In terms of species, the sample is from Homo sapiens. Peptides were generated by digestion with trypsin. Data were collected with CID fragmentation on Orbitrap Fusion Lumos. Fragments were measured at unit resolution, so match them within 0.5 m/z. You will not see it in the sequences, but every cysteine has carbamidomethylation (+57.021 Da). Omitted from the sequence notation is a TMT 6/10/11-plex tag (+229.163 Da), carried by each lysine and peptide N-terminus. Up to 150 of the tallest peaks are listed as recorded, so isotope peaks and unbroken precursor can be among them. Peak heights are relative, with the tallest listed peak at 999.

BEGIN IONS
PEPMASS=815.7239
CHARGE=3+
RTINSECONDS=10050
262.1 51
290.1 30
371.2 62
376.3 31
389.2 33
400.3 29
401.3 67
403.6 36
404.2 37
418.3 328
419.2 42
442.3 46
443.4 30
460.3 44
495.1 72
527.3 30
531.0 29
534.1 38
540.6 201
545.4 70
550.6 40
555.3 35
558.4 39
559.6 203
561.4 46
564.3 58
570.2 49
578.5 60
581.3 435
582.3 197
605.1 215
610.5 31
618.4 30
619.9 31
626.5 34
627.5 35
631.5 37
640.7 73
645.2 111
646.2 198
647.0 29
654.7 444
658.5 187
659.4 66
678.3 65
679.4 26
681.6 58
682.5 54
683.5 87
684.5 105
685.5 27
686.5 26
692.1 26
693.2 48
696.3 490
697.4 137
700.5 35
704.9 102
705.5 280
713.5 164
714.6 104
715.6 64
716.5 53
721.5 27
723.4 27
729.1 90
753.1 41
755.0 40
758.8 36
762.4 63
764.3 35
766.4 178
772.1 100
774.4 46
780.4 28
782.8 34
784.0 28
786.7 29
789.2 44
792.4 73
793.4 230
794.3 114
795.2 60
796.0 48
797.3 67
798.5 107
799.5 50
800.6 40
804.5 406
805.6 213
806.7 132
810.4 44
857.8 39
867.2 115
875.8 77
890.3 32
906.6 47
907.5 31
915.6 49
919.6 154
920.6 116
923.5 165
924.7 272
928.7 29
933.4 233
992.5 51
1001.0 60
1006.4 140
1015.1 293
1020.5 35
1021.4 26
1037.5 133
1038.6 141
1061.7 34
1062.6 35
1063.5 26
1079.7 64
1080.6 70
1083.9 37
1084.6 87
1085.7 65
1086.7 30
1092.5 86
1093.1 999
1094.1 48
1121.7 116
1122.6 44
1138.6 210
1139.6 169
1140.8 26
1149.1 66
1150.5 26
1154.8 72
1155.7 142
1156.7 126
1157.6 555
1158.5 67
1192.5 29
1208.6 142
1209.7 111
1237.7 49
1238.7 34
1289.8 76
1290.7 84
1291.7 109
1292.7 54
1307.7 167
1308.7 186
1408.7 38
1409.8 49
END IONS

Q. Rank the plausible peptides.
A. SLDLFNCEVTNLNDYREN (0.99)

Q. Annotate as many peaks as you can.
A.
m/z 262.1: y2
m/z 400.3: y3-H2O
m/z 418.3: y3
m/z 419.2: y3 iso1
m/z 545.4: b3
m/z 564.3: y4-NH3
m/z 581.3: y4
m/z 582.3: y4 iso1
m/z 654.7: b9^2
m/z 658.5: b4
m/z 659.4: b4 iso1
m/z 678.3: y5-H2O
m/z 679.4: y5-H2O iso1
m/z 696.3: y5
m/z 697.4: y5 iso1
m/z 704.9: b10^2
m/z 792.4: y6-H2O
m/z 793.4: y6-NH3
m/z 794.3: y6-NH3 iso1
m/z 810.4: y6
m/z 919.6: b6
m/z 920.6: b6 iso1
m/z 923.5: y7
m/z 1037.5: y8
m/z 1062.6: b7-NH3
m/z 1063.5: b7-NH3 iso1
m/z 1079.7: b7
m/z 1092.5: b16^2
m/z 1138.6: y9
m/z 1139.6: y9 iso1
m/z 1208.6: b8
m/z 1209.7: b8 iso1
m/z 1237.7: y10
m/z 1238.7: y10 iso1
m/z 1290.7: b9-NH3
m/z 1307.7: b9
m/z 1408.7: b10